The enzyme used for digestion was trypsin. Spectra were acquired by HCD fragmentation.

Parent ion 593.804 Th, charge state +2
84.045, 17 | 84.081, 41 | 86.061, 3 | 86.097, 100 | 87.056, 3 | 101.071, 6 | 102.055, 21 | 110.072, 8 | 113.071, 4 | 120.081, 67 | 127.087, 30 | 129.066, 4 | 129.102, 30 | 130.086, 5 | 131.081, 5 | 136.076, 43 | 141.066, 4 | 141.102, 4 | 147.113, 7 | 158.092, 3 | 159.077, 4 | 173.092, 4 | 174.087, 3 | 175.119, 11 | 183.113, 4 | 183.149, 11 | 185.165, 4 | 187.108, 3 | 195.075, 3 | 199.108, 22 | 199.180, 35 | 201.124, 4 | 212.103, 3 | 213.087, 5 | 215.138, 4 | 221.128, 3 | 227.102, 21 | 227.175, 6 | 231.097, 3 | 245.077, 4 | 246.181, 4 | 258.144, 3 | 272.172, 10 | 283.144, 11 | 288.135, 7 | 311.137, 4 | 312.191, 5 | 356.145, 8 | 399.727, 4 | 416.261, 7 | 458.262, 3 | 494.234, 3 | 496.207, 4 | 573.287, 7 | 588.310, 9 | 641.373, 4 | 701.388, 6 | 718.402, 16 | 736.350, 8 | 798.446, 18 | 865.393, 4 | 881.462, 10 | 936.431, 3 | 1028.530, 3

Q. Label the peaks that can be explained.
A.
ion	m/z
imm K-NH3	84.081
imm N	87.056
imm F	120.081
a2+	131.081
imm Y	136.076
b2-H2O+	141.066
y1-NH3+	158.092
b2+	159.077
y1+	175.119
y2+	272.172
b3-H2O+	288.135
y6+	718.402
y7+	881.462
y8+	1028.530

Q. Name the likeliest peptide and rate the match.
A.
#1 GTFYGNFKPR (0.99)